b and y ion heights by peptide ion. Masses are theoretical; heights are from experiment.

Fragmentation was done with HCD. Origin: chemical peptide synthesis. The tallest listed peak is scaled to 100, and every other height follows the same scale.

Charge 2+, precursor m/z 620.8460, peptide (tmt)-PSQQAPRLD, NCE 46
247.129 3 y_2
403.230 5 y_3
414.255 30 b_2
497.785 12 b_7(2+)
500.283 38 y_4
542.314 62 b_3
571.320 17 y_5
670.372 100 b_4
699.378 10 y_6
741.409 47 b_5
827.437 6 y_7
838.462 11 b_6
914.469 17 y_8

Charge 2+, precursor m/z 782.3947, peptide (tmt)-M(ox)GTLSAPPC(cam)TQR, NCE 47
175.119 100 y_1
303.178 26 y_2
377.206 9 b_1
379.684 5 y_6(2+)
404.225 24 y_3
434.227 3 b_2
535.275 13 b_3
564.256 7 y_4
648.359 5 b_4
661.309 14 y_5
735.391 9 b_5
758.361 73 y_6
806.428 8 b_6
829.398 27 y_7
916.431 23 y_8
1029.515 36 y_9
1130.562 4 y_10
1187.584 22 y_11

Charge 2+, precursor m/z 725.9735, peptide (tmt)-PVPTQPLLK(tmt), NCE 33
376.276 24 y_1
426.291 100 b_2
489.360 12 y_2
699.497 47 y_4
752.450 18 b_5
1025.656 65 y_7
1075.671 6 b_8

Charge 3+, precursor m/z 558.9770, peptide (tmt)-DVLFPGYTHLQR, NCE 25
175.119 5 y_1
277.164 10 y_4(2+)
303.178 5 y_2
327.688 10 y_5(2+)
345.197 1 b_1
409.219 8 y_6(2+)
416.262 9 y_3
437.730 2 y_7(2+)
444.266 9 b_2
486.257 100 y_8(2+)
557.350 57 b_3
559.791 9 y_9(2+)
616.333 2 y_10(2+)
630.335 4 b_9(2+)
654.368 23 y_5
686.877 3 b_10(2+)
704.418 71 b_4
750.906 4 b_11(2+)
817.432 9 y_6
858.492 15 b_6
874.453 20 y_7
971.506 31 y_8
1021.556 4 b_7
1122.603 4 b_8

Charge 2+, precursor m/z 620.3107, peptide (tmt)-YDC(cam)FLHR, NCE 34
175.119 100 y_1
312.178 12 y_2
393.234 11 b_1
425.262 8 y_3
508.260 42 b_2
572.330 4 y_4
668.291 48 b_3
732.361 43 y_5
815.360 51 b_4
847.388 9 y_6
928.444 40 b_5

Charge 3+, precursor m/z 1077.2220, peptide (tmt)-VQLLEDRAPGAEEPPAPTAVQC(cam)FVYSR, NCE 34
175.119 27 y_1
262.151 8 y_2
329.239 50 b_1
425.214 12 y_3
457.297 42 b_2
524.283 8 y_4
542.322 35 b_7(2+)
570.381 31 b_3
577.840 12 b_8(2+)
664.327 8 y_11(2+)
671.351 8 y_5
683.465 23 b_4
690.396 8 b_11(2+)
754.917 46 b_12(2+)
796.898 50 y_14(2+)
812.508 23 b_5
819.438 100 b_13(2+)
831.382 15 y_6
867.965 35 b_14(2+)
916.491 8 b_15(2+)
927.535 38 b_6
952.010 42 b_16(2+)
959.440 23 y_7
961.459 4 y_17(2+)
1000.536 4 b_17(2+)
1051.060 8 b_18(2+)
1058.509 15 y_8
1083.636 8 b_7
1086.578 12 b_19(2+)
1129.546 15 y_9
1136.113 8 b_20(2+)
1152.066 31 y_21(2+)
1154.673 8 b_8
1209.579 12 y_22(2+)
1230.594 12 y_10
1274.100 4 y_23(2+)
1327.646 65 y_11
1330.642 12 y_24(2+)
1387.184 4 y_25(2+)
1398.683 15 y_12
1451.214 8 y_26(2+)
1484.757 8 b_25(2+)
1495.736 38 y_13
1508.827 12 b_12
1528.273 8 b_26(2+)
1592.789 85 y_14
1637.870 27 b_13
1721.832 8 y_15
1903.012 4 b_16

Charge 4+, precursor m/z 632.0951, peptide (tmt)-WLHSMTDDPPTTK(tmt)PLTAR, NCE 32
175.119 3 y_1
333.700 12 b_3(2+)
377.216 21 b_4(2+)
416.250 3 b_1
437.605 12 y_10(3+)
442.736 3 b_5(2+)
493.260 4 b_6(2+)
529.334 10 b_2
550.773 7 b_7(2+)
557.341 2 y_5
607.377 20 y_9(2+)
608.287 27 b_8(2+)
655.903 100 y_10(2+)
656.813 1 b_9(2+)
666.393 6 b_3
713.417 8 y_11(2+)
753.424 2 b_4
770.930 6 y_12(2+)
784.421 2 b_17(3+)
821.454 13 y_13(2+)
886.974 4 y_14(2+)
930.490 5 y_15(2+)
1215.567 3 b_8

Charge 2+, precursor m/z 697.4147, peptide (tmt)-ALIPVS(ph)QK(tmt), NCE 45
301.207 83 b_1
376.276 16 y_1
414.291 100 b_2
504.334 5 y_2
527.375 28 b_3
723.497 1 b_5

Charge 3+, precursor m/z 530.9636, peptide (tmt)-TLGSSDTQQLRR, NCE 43
166.114 1 y_2(2+)
175.119 86 y_1
286.685 4 y_4(2+)
331.218 42 b_1
350.714 7 y_5(2+)
401.238 100 y_6(2+)
444.304 30 y_3
458.752 2 y_7(2+)
501.323 41 b_3
502.268 1 y_8(2+)
545.784 2 y_9(2+)
572.363 5 y_4
574.293 8 y_10(2+)
588.355 28 b_4
630.836 9 y_11(2+)
675.387 12 b_5
700.421 2 y_5
708.886 6 b_11(2+)
790.414 42 b_6
801.469 4 y_6
891.462 3 b_7
1019.521 2 b_8
1147.581 2 y_10
1260.666 1 y_11

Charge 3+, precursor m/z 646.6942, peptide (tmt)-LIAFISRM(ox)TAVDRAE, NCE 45
148.060 38 y_1
219.098 21 y_2
343.254 82 b_1
375.199 74 y_3
456.338 57 b_2
490.226 12 y_4
515.834 8 b_7(2+)
527.375 100 b_3
589.294 10 y_5
639.876 3 b_9(2+)
660.331 61 y_6
674.444 74 b_4
761.379 23 y_7
787.528 21 b_5
860.492 12 b_13(2+)
874.560 9 b_6

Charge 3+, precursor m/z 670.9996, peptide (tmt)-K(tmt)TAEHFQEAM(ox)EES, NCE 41
106.050 10 y_1
294.218 1 b_1(2+)
344.742 3 b_2(2+)
380.260 6 b_3(2+)
444.781 57 b_4(2+)
513.311 100 b_5(2+)
586.845 27 b_6(2+)
587.428 2 b_1
650.874 14 b_7(2+)
688.476 2 b_2
715.396 8 b_8(2+)
750.914 2 b_9(2+)
759.513 2 b_3
888.555 9 b_4
1025.614 2 b_5

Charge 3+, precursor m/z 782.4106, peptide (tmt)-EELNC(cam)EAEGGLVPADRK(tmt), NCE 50
266.692 12 y_2(2+)
359.213 73 b_1
376.276 39 y_1
408.250 4 y_5(2+)
488.255 100 b_2
532.377 16 y_2
601.339 37 b_3
671.388 1 y_11(2+)
715.382 37 b_4
718.441 1 y_4
815.494 9 y_5
875.413 8 b_5
1004.456 8 b_6
1075.493 2 b_7
1141.689 2 y_9
1204.535 1 b_8
1261.557 1 b_9

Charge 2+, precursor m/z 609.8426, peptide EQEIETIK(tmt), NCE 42
258.108 25 b_2
376.276 100 y_1
387.151 11 b_3
489.360 36 y_2
590.407 48 y_3
719.450 44 y_4
832.534 13 y_5
961.577 5 y_6